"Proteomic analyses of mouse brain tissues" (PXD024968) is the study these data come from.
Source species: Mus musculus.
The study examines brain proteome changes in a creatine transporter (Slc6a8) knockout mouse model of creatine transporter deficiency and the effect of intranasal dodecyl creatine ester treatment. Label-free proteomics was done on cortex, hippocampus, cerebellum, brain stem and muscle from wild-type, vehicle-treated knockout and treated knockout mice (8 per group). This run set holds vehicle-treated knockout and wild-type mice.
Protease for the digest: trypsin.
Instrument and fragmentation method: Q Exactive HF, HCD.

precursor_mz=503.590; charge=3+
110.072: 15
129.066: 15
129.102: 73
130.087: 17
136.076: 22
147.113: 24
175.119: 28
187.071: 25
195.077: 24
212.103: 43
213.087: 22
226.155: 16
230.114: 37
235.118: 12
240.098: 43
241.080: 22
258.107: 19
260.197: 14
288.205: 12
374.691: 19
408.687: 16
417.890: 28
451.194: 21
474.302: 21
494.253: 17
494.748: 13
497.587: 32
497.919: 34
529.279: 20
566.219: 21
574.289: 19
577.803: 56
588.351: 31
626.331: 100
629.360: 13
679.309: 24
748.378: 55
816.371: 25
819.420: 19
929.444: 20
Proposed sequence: QEPPKIHLDC(cam)SGK (firm)
Mods: carbamidomethylation on C10
Bonds covered: 9 of 12
From protein: Myosin-binding protein C, fast-type (Mybpc2, Q5XKE0)
Organism: Mus musculus
Order taken from the database: Q1-E2, C10-G12
Marked peaks: 626.331 -> y11++, 129.102 -> y1-H2O+, 577.803 -> y10++, 240.098 -> b2-H2O+, 230.114 -> a2+, 497.919 -> p-NH3+++, 497.587 -> p-H2O+++, 417.890 -> y11+++, 816.371 -> y7+, 679.309 -> y6+, 147.113 -> y1+, 241.080 -> b2-NH3+, 451.194 -> y4+, 566.219 -> y5+, 529.279 -> y9++, 929.444 -> y8+, 258.107 -> b2+, 130.087 -> y1-NH3+, 408.687 -> y7++, 226.155 -> int(PK), 110.072 -> Imm-H